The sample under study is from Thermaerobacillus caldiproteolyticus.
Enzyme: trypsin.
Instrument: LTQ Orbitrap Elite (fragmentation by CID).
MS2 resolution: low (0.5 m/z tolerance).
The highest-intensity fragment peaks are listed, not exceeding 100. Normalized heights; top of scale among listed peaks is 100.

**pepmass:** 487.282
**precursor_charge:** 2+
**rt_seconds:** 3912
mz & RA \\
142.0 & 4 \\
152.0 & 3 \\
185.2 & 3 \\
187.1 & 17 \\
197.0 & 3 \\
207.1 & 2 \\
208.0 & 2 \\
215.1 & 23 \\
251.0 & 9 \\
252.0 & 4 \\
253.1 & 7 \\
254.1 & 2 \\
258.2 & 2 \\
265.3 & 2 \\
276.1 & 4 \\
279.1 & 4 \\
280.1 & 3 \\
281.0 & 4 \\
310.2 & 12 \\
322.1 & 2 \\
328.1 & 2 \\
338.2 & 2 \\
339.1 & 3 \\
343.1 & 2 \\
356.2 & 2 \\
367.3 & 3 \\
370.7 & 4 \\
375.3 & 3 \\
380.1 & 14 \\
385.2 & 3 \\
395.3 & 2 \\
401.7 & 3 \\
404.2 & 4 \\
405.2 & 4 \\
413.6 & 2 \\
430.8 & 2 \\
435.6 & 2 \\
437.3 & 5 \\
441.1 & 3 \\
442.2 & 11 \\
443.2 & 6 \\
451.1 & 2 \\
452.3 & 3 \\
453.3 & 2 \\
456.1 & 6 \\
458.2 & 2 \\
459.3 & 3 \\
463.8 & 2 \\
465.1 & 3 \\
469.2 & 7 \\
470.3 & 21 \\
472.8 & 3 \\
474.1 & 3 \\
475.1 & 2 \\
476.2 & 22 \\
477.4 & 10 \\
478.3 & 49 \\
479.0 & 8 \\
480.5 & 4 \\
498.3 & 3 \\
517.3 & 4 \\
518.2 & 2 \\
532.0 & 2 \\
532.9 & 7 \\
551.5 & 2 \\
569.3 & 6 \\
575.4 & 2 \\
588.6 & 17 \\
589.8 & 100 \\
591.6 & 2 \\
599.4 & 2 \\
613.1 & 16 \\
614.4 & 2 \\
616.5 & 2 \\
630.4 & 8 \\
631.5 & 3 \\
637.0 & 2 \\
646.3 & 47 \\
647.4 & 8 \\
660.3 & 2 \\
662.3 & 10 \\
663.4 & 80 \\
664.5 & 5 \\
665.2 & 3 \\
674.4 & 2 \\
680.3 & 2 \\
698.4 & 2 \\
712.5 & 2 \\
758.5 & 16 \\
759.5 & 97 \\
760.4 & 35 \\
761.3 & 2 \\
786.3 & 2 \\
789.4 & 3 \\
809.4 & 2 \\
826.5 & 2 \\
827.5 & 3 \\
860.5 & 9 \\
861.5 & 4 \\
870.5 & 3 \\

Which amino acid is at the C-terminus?
Residue: lysine (K).

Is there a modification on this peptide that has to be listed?
No modification to report.

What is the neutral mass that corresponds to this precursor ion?
It comes to 972.549 Da, via (m/z − 1.00728) × 2.

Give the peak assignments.
- 276.1: y2 +EK
- 405.2: y3 +E
- 476.2: y4 +A
- 646.3: y6 +GL
- 759.5: y7 +L
- 380.1: y7²⁺
- 860.5: y8 +T
- 215.1: b2 +LT
- 385.2: b4 +LG
- 498.3: b5 +L
- 569.3: b6 +A
- 827.5: b8 +EE
- 197.0: b2-H2O
- 310.2: b3-H2O
- 367.3: b4-H2O
- 680.3: b7-H2O
- 187.1: a2
- 478.3: parent-H2O²⁺
- 647.4: y6 iso1
- 760.4: y7 iso1
- 861.5: y8 iso1

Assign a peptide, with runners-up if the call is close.
  LTLGLAEEK	almost certain, 99%

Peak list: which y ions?
y2, y3, y4, y6, y7 and y8.

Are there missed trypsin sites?
No missed sites.